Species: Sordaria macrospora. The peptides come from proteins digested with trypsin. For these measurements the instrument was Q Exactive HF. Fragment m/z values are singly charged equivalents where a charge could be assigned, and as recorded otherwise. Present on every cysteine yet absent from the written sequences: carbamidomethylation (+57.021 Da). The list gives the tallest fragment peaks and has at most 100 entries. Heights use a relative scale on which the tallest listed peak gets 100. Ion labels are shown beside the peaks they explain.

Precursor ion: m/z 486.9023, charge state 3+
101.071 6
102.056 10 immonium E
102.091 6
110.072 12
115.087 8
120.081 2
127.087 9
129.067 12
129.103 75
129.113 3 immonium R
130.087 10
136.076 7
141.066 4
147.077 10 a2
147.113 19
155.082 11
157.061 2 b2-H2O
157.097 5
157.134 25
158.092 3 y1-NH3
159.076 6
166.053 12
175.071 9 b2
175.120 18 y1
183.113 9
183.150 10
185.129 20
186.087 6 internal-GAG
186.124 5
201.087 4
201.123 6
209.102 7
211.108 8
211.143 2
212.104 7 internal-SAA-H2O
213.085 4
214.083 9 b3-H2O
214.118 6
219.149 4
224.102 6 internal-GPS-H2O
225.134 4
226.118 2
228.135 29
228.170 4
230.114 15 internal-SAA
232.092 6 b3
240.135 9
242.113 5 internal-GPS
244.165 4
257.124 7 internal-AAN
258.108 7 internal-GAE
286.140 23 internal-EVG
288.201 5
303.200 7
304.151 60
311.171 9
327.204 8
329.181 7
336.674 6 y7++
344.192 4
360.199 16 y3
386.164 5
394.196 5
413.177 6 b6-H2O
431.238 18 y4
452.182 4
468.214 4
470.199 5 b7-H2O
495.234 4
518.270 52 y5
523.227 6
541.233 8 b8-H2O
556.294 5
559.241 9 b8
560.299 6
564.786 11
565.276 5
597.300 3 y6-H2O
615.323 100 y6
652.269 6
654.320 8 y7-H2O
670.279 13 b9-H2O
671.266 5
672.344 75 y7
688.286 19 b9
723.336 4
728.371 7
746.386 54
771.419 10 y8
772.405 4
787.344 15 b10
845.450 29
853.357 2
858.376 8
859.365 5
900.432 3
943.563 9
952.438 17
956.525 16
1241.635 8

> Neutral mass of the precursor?
1457.685 Da, obtained as 3 × (m/z − 1.00728).

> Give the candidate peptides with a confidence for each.
#1 SSGAGAGAEVGPSAANR | 99%